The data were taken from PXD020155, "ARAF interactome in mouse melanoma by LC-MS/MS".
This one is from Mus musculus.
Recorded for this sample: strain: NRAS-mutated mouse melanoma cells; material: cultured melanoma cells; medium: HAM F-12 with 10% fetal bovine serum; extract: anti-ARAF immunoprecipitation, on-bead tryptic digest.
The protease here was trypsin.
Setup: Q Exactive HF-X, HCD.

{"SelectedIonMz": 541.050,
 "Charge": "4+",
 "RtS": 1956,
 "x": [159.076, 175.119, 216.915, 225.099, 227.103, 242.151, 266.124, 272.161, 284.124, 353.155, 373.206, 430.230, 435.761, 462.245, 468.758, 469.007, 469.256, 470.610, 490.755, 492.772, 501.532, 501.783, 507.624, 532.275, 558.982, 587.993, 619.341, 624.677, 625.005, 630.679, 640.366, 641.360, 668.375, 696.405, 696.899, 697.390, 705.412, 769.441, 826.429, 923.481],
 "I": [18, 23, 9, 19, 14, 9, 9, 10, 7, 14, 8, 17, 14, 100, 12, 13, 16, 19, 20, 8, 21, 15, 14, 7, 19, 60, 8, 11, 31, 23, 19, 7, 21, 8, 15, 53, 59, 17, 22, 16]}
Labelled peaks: [(175.119, "y1+"), (705.412, "y13++"), (470.610, "y13+++"), (769.441, "y14++"), (558.982, "y15+++"), (587.993, "y16+++"), (630.679, "y17+++"), (668.375, "y18+++"), (501.532, "y18++++"), (159.076, "b2+"), (272.161, "b3+"), (696.405, "y13-H2O++"), (696.899, "y13-NH3++"), (353.155, "internal QSH"), (462.245, "internal HQPV"), (501.783, "y18++++ iso1")]
Putative IDs:
1. SALQSHQPVARPVAMGLSRR: probable
Elemental formula: C91H157N33O26S
Calculated mass: 2160.1698 Da
Explained intensity: 55%
Cleavages seen: 7 of 19
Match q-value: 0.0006
Stretches of unproven order: S1-A2, P8-R19
Another precursor seems to contribute: TGPEGPLGPEK, charge 2, m/z 541.28; its peaks: y3+ 373.206, y4+ 430.230, y6+ 640.366, y7+ 697.390, y8+ 826.429, y9+ 923.481